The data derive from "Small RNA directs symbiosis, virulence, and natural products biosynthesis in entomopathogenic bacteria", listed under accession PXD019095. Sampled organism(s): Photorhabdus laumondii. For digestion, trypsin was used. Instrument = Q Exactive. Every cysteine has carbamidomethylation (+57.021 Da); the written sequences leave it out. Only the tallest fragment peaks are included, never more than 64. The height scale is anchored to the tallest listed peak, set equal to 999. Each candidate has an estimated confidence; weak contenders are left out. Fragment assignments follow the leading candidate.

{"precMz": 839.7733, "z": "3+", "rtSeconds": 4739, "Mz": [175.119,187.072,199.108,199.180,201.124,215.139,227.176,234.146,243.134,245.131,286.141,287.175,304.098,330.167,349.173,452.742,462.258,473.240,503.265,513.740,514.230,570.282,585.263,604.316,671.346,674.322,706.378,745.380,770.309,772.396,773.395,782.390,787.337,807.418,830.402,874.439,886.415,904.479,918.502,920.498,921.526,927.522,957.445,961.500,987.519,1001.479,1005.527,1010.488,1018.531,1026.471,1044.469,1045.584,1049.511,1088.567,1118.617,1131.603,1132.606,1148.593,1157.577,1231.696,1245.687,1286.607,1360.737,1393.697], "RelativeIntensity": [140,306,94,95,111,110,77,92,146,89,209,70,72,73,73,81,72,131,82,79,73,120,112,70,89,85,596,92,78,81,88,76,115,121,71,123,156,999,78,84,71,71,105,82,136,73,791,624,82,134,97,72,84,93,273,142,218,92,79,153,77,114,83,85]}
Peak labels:
ion	m/z
y2	234.146
y3	349.173
y4	462.258
y6	706.378
y7	807.418
y8	904.479
y8 2+	452.742
y9	1005.527
y9 2+	503.265
y10	1118.617
y11	1231.696
y12	1360.737
b2	187.072
b3	286.141
b6	514.230
b7	585.263
b9	787.337
b10	886.415
b11	957.445
b12	1044.469
b13	1157.577
b14	1286.607
y9-H2O	987.519
b9-NH3	770.309
b12-H2O	1026.471
int TP	199.108
int LI-CO	199.180
int SL	201.124
int IT	215.139
int LI	227.176
int LE	243.134
int PF	245.131
int SLE	330.167
int PFLD	473.240
int PTPFLD	671.346
Top hit: DAVGGNAMAVASLELITPTPFLDSK (99%)
Calculated mass: 2516.2832 Da
Precursor mass error: +5.9 ppm
Bond coverage: 18 of 24
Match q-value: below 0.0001
Protein match: Outer membrane protein assembly factor BamA (bamA, Q7N8N9)
Location: 688-712
Organism: Photorhabdus laumondii
Measured neutral mass: 2516.298 Da